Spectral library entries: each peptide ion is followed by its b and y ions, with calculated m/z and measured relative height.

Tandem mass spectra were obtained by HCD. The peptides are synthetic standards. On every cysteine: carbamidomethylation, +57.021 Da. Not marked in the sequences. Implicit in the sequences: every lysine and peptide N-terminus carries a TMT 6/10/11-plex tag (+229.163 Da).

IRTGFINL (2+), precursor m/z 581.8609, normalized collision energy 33
132.102   90 <y1+> | 246.145   300 <y2+> | 329.216   40 <b4++> |
343.254   70 <b1+> | 359.229   30 <y3+> | 402.750   140 <b5++> |
459.292   300 <b6++> | 499.355   40 <b2+> | 516.314   1000 <b7++> |
804.493   130 <b5+> | 820.468   50 <y7+> | 917.577   150 <b6+> |
1031.620   60 <b7+>

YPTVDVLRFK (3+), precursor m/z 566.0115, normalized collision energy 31
376.276   90 <y1+> | 393.234   250 <b1+> | 396.768   20 <y4++> |
446.303   1000 <y5++> | 503.816   10 <y6++> | 523.344   150 <y2+> |
587.345   70 <b8++> | 591.334   40 <b3+> | 652.400   480 <y9++> |
660.879   20 <b9++> | 690.402   30 <b4+> | 805.429   490 <b5+> |
904.498   80 <b6+> | 1017.582   10 <b7+>

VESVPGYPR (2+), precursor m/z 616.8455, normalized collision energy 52
175.119   500 <y1+> | 272.172   378 <y2+> | 329.239   419 <b1+> |
435.235   54 <y3+> | 458.281   892 <b2+> | 492.257   41 <y4+> |
545.313   1000 <b3+> | 589.309   176 <y5+> | 644.382   284 <b4+> |
688.378   27 <y6+> | 741.434   27 <b5+> | 775.410   54 <y7+> |
798.456   54 <b6+> | 904.452   27 <y8+>

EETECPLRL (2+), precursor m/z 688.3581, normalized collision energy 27
288.203   50 <y2+> | 359.213   240 <b1+> | 488.255   340 <b2+> |
498.340   110 <y4+> | 589.303   90 <b3+> | 622.811   1000 <b8++> |
658.370   630 <y5+> | 718.346   770 <b4+> | 787.413   80 <y6+> |
878.376   530 <b5+> | 888.461   220 <y7+> | 1017.503   200 <y8+> |
1088.513   90 <b7+>

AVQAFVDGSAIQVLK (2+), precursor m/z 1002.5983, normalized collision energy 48
301.207   1000 <b1+> | 376.276   330 <y1+> | 400.276   510 <b2+> |
489.360   200 <y2+> | 528.334   760 <b3+> | 588.428   70 <y3+> |
599.371   480 <b4+> | 716.487   40 <y4+> | 746.440   250 <b5+> |
845.508   90 <b6+> | 960.535   120 <b7+> | 1017.557   60 <b8+> |
1104.589   50 <b9+>

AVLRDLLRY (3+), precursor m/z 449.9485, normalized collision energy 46
182.081   40 <y1+> | 301.207   1000 <b1+> | 335.234   110 <b4++> |
338.182   60 <y2+> | 340.192   30 <y5++> | 392.748   780 <b5++> |
400.276   850 <b2+> | 449.290   100 <b6++> | 451.266   120 <y3+> |
505.832   40 <b7++> | 513.360   210 <b3+> | 524.319   10 <y8++> |
564.350   210 <y4+> | 679.377   130 <y5+> | 784.488   20 <b5+>

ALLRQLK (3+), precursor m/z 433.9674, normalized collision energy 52
301.207   1000 <b1+> | 342.242   60 <b4++> | 376.276   390 <y1+> |
406.271   30 <b5++> | 414.291   540 <b2+> | 489.360   140 <y2+> |
527.375   120 <b3+> | 617.418   30 <y3+>

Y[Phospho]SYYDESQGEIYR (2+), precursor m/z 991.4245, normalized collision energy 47
175.119   1000 <y1+> | 338.182   240 <y2+> | 383.198   40 <y6++> |
451.266   230 <y3+> | 473.200   520 <b1+> | 560.232   370 <b2+> |
637.330   80 <y5+> | 723.295   340 <b3+> | 765.389   40 <y6+> |
852.421   90 <y7+> | 886.359   130 <b4+> | 981.464   160 <y8+> |
1001.385   320 <b5+> | 1096.491   30 <y9+> | 1130.428   60 <b6+>

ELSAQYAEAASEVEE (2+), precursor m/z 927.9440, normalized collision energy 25
148.060   56 <y1+> | 277.103   389 <y2+> | 376.171   611 <y3+> |
472.297   111 <b2+> | 505.214   167 <y4+> | 592.246   222 <y5+> |
630.366   167 <b4+> | 663.283   111 <y6+> | 734.320   167 <y7+> |
758.425   1000 <b5+> | 921.488   944 <b6+> | 992.525   944 <b7+> |
1121.568   1000 <b8+> | 1192.605   722 <b9+> | 1263.642   944 <b10+> |
1350.674   222 <b11+> | 1479.716   278 <b12+> | 1578.785   111 <b13+>

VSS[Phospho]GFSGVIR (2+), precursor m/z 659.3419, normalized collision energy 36
175.119   1000 <y1+> | 288.203   100 <y2+> | 329.239   580 <b1+> |
387.271   40 <y3+> | 416.271   150 <b2+> | 444.293   90 <y4+> |
531.325   110 <y5+> | 678.393   40 <y6+> | 735.415   200 <y7+> |
931.412   30 <b7+>